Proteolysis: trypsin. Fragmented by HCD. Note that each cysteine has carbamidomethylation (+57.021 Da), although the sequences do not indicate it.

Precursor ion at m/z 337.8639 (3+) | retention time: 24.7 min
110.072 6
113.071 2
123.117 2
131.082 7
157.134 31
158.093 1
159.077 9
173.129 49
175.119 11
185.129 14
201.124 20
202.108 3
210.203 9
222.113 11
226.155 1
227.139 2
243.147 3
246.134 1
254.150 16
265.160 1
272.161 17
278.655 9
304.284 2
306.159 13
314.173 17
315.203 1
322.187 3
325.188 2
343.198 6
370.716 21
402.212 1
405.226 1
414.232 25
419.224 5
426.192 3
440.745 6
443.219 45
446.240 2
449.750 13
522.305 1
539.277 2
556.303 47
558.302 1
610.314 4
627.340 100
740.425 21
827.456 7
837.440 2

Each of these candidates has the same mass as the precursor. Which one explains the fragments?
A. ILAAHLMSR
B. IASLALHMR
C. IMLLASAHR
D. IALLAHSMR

Best fit: B

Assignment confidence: 0.99
What each peak is:
y_1 175.12
y_2 306.16
y_3 443.22
y_3^2+ 222.11
y_4 556.30
y_4^2+ 278.66
y_5 627.34
y_5^2+ 314.17
y_6 740.43
y_6^2+ 370.72
y_7 827.46
y_7^2+ 414.23
y_8^2+ 449.75
b_2 185.13
b_3 272.16
y_1-17 158.09
y_3-17 426.19
y_4-17 539.28
y_5-17 610.31
y_7-18^2+ 405.23
y_8-18^2+ 440.75
b_3-18 254.15
a_2 157.13
internal AS-28 131.08
internal AS 159.08
internal SL-28 173.13
internal SL 201.12
internal ALH 322.19
internal ASLA 343.20
H immonium 110.07